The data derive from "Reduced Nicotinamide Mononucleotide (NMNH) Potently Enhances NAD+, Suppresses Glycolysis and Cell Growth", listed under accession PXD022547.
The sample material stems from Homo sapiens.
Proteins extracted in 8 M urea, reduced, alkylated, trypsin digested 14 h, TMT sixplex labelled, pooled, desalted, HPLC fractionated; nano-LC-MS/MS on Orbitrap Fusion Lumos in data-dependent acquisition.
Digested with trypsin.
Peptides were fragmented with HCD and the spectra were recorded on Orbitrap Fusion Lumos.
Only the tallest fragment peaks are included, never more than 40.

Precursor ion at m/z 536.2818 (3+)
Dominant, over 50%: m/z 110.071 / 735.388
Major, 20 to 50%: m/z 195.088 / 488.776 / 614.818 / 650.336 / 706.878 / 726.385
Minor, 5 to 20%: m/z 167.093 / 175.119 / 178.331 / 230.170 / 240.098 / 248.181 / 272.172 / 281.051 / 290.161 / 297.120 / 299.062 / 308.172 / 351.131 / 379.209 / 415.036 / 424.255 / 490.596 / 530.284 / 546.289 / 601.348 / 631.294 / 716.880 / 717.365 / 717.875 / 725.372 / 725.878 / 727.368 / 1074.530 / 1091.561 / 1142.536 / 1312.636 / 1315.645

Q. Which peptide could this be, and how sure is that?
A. HGLAHDEMK(tmt)SPR
Match confidence: very strong

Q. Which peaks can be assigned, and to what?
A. y1 175.119 | y2 272.172 | y5++ 424.255 | y6++ 488.776 | y7++ 546.289 | y8++ 614.818 | y9++ 650.336 | y10++ 706.878 | y11++ 735.388 | y11+++ 490.596 | b2 195.088 | b3 308.172 | b4 379.209 | b6 631.294 | y11-H2O++ 726.385 | b3-H2O 290.161 | a2 167.093 | prec-H2O+++ 530.284 | imm(H) 110.071 | intact tag 230.170